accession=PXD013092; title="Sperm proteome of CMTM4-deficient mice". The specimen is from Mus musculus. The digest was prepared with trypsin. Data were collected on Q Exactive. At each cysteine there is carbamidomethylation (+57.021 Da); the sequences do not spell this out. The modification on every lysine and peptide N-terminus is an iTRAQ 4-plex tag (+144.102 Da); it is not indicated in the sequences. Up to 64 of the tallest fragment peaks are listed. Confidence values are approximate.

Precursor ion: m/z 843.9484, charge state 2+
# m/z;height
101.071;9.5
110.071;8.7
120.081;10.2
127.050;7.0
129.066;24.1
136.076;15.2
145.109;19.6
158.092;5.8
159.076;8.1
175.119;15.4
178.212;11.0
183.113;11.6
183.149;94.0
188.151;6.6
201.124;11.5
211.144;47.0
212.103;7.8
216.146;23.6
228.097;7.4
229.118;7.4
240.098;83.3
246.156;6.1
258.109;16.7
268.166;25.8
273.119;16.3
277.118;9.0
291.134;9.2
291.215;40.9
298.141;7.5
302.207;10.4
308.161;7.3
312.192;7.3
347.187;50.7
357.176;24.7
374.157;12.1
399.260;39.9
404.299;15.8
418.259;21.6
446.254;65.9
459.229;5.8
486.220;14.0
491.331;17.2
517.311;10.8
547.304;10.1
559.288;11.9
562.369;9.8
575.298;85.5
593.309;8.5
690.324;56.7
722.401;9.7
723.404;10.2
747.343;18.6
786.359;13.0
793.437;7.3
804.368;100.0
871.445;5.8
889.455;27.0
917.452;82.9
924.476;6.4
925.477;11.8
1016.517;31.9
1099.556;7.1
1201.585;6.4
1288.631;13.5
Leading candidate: AMVEN[+0.9840]GGLVTGNPLGI
Estimated probability: 99%
Modifications: deamidation on N5 | Precursor mass error: +2.5 ppm | Explained intensity: 65% | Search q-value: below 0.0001 | Taxon: Mus musculus | Order not fixed by the main ion series: T10-N12, L14-I16
Ion assignments:
145.109 → tag ion
159.076 → int(TG)
183.113 → int(VT-H2O)
183.149 → int(PL-CO)
188.151 → a1
201.124 → int(VT)
211.144 → int(PL)
212.103 → int(NP)
216.146 → b1
229.118 → int(VE)
268.166 → int(PLG)
273.119 → int(TGN)
302.207 → y3
347.187 → b2
399.260 → y4
418.259 → a3
446.254 → b3
547.304 → a4
575.298 → b4
690.324 → b5
747.343 → b6
786.359 → b7-H2O
804.368 → b7
889.455 → a8
917.452 → b8
1016.517 → b9
1099.556 → b10-H2O
1288.631 → b12